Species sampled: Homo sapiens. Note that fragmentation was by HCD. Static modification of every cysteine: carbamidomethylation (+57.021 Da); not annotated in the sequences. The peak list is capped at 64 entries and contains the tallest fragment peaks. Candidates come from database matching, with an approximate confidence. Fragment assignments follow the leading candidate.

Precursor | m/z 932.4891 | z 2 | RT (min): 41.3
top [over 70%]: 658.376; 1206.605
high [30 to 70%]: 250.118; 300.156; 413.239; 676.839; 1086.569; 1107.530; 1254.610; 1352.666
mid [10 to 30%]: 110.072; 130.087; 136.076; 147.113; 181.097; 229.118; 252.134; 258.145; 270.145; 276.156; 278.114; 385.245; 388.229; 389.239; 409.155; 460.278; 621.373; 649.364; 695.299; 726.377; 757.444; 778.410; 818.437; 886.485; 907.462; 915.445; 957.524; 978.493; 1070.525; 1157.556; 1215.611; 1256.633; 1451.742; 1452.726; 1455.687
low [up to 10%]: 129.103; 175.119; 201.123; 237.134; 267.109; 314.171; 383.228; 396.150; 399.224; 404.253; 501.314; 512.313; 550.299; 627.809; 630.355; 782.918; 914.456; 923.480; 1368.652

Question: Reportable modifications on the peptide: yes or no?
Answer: None.

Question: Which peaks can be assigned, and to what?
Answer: immonium H 110.072 | y1-H2O 129.103 | y1-NH3 130.087 | y1 147.113 | a2 201.123 | b2 229.118 | internal-VH 237.134 | internal-PTA-H2O 252.134 | y2-H2O 258.145 | internal-HE 267.109 | internal-PTA 270.145 | y2 276.156 | b3 300.156 | internal-EAL 314.171 | internal-PTAL 383.228 | a4 385.245 | y3 389.239 | internal-HEE 396.150 | b4 413.239 | y4 460.278 | b5 512.313 | a6 621.373 | b6 649.364 | y6 658.376 | y12^2+ 676.839 | y13^2+ 726.377 | y7 757.444 | b7 778.410 | y14^2+ 782.918 | y15^2+ 818.437 | y8 886.485 | b8 907.462 | precursor-H2O^2+ 923.480 | y9 957.524 | b9 978.493 | y10 1086.569 | b10 1107.530 | b11 1206.605 | y11 1215.611 | y12 1352.666 | y13 1451.742

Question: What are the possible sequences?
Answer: VEALVHEEAEVPTALEK, near certain, 99%

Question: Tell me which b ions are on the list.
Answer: b2, b3, b4, b5, b6, b7, b8, b9, b10 and b11.

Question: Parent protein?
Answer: Thiamine-triphosphatase (THTPA, Q9BU02), residues 158 to 174.

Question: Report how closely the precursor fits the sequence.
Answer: Error in ppm: +0.6 (calculated m/z 932.4886).

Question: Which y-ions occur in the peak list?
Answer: y1, y2, y3, y4, y6, y7, y8, y9, y10, y11, y12, y13, y14 and y15.